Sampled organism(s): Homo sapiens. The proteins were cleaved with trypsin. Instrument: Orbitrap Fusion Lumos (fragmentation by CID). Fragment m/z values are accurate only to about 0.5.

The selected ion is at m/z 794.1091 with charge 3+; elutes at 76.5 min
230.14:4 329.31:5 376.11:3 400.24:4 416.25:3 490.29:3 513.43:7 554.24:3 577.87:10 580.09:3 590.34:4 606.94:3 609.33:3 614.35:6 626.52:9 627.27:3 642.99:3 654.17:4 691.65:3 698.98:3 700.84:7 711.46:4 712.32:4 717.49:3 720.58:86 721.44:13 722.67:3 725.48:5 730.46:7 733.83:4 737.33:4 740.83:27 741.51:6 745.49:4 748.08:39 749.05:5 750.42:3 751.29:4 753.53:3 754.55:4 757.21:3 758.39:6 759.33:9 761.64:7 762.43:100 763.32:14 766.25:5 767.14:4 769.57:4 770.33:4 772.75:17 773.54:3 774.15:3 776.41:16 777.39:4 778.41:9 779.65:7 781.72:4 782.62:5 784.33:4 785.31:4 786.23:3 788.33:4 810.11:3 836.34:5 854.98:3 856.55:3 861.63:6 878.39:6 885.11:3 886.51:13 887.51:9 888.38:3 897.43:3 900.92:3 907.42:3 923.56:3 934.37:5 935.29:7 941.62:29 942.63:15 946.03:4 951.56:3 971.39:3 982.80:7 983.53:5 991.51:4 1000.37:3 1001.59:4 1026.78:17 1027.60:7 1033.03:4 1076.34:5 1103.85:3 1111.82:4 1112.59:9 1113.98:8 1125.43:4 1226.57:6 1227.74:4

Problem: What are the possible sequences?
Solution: [TMT6plex]-VAIIVTDGRPQDQVNEVAAR
Estimated confidence: 0.99

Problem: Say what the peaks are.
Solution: 329.31 [b1], 400.24 [b2], 416.25 [y4], 513.43 [b3], 577.87 [b9++], 626.52 [b4 or b10++], 720.58 [y13++], 725.48 [b5], 748.08 [b12++], 758.39 [y7], 886.51 [y8], 887.51 [y8 isotope], 941.62 [b7], 942.63 [b7 isotope], 1001.59 [y9], 1026.78 [y19++], 1112.59 [y10-NH3], 1226.57 [y11], 1227.74 [y11 isotope]

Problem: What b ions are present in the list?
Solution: b1, b2, b3, b5, b7, b9 and b12.

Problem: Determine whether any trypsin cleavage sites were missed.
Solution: It has none.

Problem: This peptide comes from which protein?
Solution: Matrilin-3 (MATN3, O15232), residues 190 to 209.